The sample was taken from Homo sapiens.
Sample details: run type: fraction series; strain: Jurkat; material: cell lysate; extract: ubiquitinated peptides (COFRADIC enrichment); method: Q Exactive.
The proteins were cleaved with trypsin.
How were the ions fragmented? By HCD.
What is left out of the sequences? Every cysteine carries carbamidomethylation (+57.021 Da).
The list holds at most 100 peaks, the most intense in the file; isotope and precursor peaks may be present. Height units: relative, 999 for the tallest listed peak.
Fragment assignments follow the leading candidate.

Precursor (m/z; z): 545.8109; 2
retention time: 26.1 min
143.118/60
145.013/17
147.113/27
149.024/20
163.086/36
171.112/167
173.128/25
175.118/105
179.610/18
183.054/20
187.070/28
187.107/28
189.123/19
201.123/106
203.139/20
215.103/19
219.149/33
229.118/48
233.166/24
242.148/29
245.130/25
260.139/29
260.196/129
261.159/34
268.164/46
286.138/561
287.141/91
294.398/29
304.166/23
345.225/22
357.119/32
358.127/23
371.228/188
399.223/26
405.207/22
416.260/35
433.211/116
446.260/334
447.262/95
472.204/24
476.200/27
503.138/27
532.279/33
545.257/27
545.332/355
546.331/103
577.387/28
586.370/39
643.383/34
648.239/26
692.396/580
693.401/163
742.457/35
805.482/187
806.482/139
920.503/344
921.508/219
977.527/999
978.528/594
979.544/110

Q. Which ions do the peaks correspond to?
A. 143.118: a2, 147.113: y1, 171.112: b2, 187.070: internal GQ[Deamidated], 201.123: internal DL-CO, 229.118: internal DL, 233.166: internal LF-CO, 260.196: y2, 261.159: internal LF, 286.138: b3, 287.141: b3 13C, 304.166: internal FVG, 371.228: y3-H2O, 399.223: b4, 446.260: y4, 447.262: y4 13C, 692.396: y6, 693.401: y6 13C, 805.482: y7, 806.482: y7 13C, 920.503: y8, 921.508: y8 13C, 977.527: y9, 978.528: y9 13C

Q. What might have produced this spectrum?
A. IGDLFVGQ[Deamidated]LK
Probability correct: 0.99
Other candidates: n/a

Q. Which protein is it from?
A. Ubiquitin carboxyl-terminal hydrolase 2 (USP2, O75604), residues 411 to 420.

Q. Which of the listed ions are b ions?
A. b2, b3 and b4.